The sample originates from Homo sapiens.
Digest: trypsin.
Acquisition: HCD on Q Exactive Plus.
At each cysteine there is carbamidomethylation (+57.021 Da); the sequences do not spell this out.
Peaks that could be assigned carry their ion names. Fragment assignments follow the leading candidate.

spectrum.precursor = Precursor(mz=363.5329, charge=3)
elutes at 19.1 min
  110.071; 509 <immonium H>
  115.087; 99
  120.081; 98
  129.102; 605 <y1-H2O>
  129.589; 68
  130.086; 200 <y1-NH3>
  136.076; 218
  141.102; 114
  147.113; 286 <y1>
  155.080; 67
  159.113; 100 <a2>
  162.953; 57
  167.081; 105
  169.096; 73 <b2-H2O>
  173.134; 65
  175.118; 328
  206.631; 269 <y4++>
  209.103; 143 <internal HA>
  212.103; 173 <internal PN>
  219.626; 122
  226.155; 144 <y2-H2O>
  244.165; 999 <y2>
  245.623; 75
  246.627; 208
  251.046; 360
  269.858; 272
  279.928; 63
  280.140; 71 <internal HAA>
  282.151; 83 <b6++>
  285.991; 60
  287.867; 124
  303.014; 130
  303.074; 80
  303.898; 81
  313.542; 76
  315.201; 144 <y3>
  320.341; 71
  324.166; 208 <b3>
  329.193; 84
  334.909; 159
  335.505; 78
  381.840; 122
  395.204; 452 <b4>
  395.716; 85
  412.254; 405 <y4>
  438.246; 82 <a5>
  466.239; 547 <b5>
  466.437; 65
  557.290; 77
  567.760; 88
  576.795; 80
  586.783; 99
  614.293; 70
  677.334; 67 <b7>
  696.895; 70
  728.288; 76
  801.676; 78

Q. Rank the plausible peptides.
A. SVHAAPNPAPK
Confidence in the match: 99%

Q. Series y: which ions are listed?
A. y1, y2, y3 and y4.

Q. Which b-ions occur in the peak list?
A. b3, b4, b5, b6 and b7.

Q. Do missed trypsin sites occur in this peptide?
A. Missed cleavages: none.

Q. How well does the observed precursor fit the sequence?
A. -0.5 ppm, based on a calculated m/z of 363.5331.